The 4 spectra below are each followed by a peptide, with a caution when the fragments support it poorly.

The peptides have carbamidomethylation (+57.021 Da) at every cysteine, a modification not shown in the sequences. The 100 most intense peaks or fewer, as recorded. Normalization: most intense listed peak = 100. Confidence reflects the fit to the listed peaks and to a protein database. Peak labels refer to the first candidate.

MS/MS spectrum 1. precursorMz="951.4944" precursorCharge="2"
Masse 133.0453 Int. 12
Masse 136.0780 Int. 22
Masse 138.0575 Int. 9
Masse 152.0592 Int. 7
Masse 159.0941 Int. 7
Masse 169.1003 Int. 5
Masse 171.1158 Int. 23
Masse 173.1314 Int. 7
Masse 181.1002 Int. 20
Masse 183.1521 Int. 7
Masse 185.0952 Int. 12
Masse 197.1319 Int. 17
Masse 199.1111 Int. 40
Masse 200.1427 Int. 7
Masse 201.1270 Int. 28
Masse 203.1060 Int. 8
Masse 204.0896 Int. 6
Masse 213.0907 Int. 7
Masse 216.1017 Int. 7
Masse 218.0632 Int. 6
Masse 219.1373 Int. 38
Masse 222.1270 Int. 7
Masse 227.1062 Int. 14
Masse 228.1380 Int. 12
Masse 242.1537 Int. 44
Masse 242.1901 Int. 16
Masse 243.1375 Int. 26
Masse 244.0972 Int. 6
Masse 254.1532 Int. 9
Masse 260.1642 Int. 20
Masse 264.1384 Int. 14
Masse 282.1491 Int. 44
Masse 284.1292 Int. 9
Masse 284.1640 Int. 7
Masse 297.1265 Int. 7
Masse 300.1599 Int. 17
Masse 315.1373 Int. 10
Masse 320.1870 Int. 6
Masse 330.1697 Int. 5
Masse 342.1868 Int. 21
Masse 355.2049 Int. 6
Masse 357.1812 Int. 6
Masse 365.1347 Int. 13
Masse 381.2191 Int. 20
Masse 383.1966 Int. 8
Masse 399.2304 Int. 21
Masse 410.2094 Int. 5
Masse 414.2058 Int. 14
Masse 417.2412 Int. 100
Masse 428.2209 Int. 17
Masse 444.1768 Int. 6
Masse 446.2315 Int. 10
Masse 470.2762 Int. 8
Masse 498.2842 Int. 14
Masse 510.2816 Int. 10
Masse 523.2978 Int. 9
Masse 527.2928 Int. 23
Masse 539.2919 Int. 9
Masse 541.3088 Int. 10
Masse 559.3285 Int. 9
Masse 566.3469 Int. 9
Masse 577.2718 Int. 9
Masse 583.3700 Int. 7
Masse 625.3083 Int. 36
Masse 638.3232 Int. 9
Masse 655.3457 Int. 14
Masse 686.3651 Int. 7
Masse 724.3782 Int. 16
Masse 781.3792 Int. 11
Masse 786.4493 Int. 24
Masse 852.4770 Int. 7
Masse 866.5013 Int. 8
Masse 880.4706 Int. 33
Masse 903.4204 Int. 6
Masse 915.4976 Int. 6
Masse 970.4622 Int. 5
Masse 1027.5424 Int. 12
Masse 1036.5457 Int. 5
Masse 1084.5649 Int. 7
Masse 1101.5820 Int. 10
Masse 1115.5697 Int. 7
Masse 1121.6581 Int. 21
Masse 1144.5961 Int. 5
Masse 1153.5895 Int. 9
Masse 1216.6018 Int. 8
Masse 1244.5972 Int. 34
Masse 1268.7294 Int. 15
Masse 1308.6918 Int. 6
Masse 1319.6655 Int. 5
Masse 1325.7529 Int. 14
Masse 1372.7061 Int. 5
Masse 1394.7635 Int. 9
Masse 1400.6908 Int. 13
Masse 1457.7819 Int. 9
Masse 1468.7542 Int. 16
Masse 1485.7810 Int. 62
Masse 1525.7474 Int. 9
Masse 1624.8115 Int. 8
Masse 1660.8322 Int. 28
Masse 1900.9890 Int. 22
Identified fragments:
immonium C(cam)	133.0453
y2-18	201.1270
y2	219.1373
b2	242.1901
int PTT-18	282.1491
int PAD	284.1292
int PTT	300.1599
y3	320.1870
int PPF	342.1868
int FGC	365.1347
int PADV	383.1966
y4-18	399.2304
y4	417.2412
int PPFPA	510.2816
int PADVGV	539.2919
b5-17	566.3469
y5	577.2718
b5	583.3700
int PPFPAD	625.3083
b11	1121.6581
b12	1268.7294
b13	1325.7529
a14	1457.7819
b14-17	1468.7542
b14	1485.7810
y16	1660.8322
Proposed peptide: LKPPFPADVGVFGCPTTV (prob. 0.90)

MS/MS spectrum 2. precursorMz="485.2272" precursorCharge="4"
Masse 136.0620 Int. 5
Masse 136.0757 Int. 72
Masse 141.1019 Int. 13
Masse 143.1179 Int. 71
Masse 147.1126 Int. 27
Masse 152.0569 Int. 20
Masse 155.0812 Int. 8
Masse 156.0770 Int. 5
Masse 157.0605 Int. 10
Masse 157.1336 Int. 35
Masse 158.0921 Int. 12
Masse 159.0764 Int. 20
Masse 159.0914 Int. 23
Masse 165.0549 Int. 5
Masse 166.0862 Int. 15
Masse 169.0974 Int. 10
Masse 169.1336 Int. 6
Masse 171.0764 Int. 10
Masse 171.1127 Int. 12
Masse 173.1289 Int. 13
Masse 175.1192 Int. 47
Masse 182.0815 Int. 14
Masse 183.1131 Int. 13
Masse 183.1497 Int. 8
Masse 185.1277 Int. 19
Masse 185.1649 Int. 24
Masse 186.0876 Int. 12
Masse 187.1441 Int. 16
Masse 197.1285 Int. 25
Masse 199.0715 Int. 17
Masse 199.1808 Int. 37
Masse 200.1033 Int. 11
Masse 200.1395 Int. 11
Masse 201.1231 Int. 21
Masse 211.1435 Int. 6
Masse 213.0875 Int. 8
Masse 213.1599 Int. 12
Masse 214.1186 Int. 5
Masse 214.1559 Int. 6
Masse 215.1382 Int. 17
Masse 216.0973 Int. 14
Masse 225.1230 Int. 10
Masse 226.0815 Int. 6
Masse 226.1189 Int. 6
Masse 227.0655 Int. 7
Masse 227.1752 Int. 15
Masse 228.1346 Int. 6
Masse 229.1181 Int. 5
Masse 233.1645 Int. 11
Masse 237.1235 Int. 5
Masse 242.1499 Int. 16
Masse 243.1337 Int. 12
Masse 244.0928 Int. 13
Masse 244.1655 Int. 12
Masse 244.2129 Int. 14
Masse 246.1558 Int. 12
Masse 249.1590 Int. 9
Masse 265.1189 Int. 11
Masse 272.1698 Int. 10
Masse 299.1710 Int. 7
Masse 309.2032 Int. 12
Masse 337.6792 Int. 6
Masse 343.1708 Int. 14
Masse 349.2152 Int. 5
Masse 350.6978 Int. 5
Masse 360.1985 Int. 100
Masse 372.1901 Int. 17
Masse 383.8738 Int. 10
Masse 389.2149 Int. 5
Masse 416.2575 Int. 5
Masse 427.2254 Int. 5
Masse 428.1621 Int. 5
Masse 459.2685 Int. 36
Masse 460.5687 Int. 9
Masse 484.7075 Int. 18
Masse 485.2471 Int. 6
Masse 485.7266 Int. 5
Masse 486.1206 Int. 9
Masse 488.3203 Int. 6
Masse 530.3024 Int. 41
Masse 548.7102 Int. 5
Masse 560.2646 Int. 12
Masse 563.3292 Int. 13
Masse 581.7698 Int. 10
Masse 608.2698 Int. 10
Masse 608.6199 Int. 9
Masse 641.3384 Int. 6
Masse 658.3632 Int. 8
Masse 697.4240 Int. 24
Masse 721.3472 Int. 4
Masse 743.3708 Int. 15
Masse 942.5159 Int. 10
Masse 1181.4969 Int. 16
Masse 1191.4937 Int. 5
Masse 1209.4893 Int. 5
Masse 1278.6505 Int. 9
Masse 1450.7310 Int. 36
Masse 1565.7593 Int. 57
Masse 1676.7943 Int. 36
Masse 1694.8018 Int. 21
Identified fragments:
y1-17	158.0921
y1	175.1192
a2	216.0973
b2-18	226.0815
b2-17	227.0655
int GLA	242.1499
b2	244.0928
y2	246.1558
int QAV	299.1710
y3-17	343.1708
y3	360.1985
y4	459.2685
y5	530.3024
y6-17	641.3384
y6	658.3632
a11	1181.4969
b11-18	1191.4937
b11	1209.4893
y12	1278.6505
y14	1450.7310
y15	1565.7593
y16-18	1676.7943
y16	1694.8018
Proposed peptide: NEEDATELVGLAQAVNAR with a calcium ion in place of two protons (+37.947 Da) (unlocalised) (prob. 0.90)

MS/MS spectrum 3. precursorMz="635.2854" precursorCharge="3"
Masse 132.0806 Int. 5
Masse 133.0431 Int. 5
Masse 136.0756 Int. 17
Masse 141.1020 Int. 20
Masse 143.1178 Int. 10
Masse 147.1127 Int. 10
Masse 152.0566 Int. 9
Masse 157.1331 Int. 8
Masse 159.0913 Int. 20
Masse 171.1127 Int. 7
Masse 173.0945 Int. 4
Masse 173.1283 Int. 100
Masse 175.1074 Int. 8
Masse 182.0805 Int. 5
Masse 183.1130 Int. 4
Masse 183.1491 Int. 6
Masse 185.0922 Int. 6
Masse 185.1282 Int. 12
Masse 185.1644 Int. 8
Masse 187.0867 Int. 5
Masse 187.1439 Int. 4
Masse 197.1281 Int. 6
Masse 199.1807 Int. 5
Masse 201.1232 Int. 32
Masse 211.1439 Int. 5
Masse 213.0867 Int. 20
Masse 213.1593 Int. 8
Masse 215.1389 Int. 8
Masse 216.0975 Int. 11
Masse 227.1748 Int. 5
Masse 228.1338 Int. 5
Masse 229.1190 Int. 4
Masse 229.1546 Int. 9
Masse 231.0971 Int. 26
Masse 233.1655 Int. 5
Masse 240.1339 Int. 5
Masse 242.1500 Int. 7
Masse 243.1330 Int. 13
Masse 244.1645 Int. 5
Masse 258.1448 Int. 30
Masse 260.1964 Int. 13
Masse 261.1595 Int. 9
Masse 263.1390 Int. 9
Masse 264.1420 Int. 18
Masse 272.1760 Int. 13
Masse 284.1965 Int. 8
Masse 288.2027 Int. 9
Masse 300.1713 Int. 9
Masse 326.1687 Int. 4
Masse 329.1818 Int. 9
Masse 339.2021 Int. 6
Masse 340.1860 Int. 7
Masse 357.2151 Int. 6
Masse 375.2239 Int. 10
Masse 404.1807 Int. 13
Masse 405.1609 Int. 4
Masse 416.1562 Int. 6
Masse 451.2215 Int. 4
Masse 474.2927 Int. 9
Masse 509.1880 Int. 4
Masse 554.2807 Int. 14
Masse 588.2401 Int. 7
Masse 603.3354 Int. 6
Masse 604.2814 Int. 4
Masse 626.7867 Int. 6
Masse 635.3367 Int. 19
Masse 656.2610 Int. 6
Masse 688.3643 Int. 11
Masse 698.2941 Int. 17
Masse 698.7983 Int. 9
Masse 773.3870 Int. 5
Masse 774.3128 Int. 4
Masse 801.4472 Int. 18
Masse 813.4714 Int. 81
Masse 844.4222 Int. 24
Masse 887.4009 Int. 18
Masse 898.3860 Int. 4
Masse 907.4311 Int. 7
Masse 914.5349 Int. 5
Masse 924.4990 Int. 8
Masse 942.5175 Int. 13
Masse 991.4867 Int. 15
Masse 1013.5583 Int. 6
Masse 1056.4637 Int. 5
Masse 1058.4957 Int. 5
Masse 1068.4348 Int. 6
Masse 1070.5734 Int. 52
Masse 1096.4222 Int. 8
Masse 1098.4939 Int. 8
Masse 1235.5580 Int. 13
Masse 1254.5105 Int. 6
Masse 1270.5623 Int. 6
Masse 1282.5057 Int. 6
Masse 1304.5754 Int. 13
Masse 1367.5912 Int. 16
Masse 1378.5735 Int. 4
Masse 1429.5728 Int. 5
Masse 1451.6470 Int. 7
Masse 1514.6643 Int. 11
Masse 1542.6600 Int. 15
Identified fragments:
immonium C(cam)	133.0431
immonium Y	136.0756
immonium W	159.0913
y2-18	231.0971
a2	272.1760
b2	300.1713
b11^2	698.2941
b11^2 isotope	698.7983
b7	887.4009
b9	1098.4939
b10	1235.5580
b11-17	1378.5735
a12	1514.6643
b12	1542.6600
Proposed peptide: IWTAHYDPNHCFIET (prob. 0.50)

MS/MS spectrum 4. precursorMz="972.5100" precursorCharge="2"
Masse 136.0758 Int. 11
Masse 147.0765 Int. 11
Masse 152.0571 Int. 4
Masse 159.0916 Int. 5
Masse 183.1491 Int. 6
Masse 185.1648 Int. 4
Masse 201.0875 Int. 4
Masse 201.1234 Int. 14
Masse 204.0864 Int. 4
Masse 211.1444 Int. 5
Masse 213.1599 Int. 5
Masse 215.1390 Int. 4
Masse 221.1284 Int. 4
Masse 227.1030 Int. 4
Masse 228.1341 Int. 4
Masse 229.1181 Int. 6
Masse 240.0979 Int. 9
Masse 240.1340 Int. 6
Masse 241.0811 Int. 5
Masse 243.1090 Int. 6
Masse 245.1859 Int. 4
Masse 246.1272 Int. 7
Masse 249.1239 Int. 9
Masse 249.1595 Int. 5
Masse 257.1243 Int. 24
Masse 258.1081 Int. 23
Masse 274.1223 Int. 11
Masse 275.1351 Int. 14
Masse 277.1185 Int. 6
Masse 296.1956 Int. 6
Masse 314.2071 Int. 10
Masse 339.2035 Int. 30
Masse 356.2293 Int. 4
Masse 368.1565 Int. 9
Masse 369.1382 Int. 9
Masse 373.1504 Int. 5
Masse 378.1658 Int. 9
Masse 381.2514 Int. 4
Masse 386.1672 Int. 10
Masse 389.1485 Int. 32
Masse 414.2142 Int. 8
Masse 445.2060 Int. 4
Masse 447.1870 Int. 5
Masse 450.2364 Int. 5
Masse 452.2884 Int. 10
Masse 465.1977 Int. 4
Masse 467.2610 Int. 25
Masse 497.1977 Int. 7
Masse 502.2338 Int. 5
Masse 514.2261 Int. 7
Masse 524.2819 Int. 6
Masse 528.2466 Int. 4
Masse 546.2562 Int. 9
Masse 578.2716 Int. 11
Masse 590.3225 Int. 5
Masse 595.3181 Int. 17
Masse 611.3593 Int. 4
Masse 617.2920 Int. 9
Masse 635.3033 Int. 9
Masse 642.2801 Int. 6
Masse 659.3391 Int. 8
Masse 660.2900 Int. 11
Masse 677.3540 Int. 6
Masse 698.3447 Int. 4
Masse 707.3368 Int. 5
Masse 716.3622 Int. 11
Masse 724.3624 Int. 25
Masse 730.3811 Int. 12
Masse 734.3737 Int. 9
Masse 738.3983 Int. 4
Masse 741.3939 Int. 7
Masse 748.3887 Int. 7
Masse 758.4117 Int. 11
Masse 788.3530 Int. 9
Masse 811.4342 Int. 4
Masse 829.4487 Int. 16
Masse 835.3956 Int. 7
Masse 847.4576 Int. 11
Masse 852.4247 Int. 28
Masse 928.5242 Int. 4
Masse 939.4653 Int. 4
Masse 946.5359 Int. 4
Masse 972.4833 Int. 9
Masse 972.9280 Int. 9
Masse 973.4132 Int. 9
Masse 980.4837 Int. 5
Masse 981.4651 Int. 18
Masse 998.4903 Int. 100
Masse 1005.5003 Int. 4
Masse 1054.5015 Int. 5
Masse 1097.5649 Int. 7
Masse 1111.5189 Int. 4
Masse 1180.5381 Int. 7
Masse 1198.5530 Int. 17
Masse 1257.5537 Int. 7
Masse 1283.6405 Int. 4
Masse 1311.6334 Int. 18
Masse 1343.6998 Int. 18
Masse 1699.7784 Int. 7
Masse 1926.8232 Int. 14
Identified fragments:
y1	147.0765
a2	185.1648
b2	213.1599
y2-18	257.1243
y2-17	258.1081
y2	275.1351
b3-18	296.1956
b3	314.2071
int PLQ	339.2035
int TFE	378.1658
int AVPL	381.2514
y3-18	386.1672
int TFES	465.1977
int PLQQ	467.2610
y5-18	514.2261
int PLQQG	524.2819
b5	590.3225
int PLQQGA	595.3181
y6-18	642.2801
b6-18	659.3391
y6	660.2900
b6	677.3540
b7-18	758.4117
y7	788.3530
b8-18	829.4487
b8	847.4576
y9-18	980.4837
y9-17	981.4651
y9	998.4903
y10	1097.5649
Proposed peptide: LVTFESVAVPLQQGAEQQ (prob. 0.98)

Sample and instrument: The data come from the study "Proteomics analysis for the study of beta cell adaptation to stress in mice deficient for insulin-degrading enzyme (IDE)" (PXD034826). Organism of origin: Mus musculus. Islets (~100 per mouse) lysed in RIPA, ethanol-precipitated, reduced/alkylated (TCEP/CAA), trypsin digested; nanoLC on 50 cm C18 column, 180 min gradient, Q Exactive Plus, top-10 data-dependent HCD, triplicate injections. Protease used: trypsin. Fragment m/z values are singly charged equivalents where a charge could be assigned, and as recorded otherwise.